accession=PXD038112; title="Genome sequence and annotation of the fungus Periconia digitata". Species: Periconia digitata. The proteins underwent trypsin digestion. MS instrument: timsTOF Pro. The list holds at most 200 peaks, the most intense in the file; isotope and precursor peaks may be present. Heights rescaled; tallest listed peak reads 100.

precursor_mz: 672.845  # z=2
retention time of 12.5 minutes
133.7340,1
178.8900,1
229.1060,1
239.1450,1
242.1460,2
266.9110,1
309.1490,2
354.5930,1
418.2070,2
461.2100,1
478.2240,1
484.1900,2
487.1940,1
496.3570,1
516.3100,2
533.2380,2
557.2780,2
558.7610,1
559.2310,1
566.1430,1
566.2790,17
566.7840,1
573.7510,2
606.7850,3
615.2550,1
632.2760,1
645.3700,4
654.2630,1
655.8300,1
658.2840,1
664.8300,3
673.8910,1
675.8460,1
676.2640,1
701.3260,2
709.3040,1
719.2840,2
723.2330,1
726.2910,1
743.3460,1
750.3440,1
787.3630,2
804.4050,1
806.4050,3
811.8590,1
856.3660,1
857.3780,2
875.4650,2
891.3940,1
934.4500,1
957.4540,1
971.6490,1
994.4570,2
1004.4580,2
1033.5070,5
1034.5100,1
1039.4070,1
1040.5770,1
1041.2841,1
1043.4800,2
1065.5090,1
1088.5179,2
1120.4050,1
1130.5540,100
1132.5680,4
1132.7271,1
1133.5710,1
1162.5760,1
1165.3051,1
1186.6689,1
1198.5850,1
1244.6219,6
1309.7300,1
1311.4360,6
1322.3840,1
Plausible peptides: not identified
Neutral mass: 1343.675 Da